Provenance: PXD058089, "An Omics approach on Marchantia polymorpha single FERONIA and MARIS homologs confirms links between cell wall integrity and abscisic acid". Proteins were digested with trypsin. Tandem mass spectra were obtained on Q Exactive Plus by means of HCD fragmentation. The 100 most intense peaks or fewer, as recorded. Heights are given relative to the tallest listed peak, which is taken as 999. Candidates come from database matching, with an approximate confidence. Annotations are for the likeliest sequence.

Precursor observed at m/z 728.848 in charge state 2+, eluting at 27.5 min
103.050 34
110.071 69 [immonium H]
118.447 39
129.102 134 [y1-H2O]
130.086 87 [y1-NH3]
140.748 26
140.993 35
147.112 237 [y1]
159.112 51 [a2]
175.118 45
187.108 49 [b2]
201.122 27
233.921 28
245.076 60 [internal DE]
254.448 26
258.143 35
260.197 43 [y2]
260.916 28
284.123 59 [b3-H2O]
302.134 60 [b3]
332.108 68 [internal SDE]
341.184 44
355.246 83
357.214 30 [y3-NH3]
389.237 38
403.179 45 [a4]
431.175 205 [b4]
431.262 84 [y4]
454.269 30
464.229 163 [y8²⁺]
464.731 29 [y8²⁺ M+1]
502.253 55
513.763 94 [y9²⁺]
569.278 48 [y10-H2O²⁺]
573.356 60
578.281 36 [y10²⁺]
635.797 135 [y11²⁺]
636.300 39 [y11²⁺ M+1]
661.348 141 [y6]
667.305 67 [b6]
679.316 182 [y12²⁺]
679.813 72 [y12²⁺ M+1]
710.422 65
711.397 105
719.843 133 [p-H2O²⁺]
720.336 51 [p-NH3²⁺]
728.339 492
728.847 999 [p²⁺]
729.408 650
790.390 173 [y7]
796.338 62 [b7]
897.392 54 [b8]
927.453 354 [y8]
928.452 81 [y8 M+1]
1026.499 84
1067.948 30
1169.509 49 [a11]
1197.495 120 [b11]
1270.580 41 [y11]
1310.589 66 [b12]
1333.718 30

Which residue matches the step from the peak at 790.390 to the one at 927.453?
Measured gap 137.063 versus residue mass 137.059: a match to histidine (H).

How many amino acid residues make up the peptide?
Residue count: 13.

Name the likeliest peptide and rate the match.
1. VSDEVHETEGNIK [99%]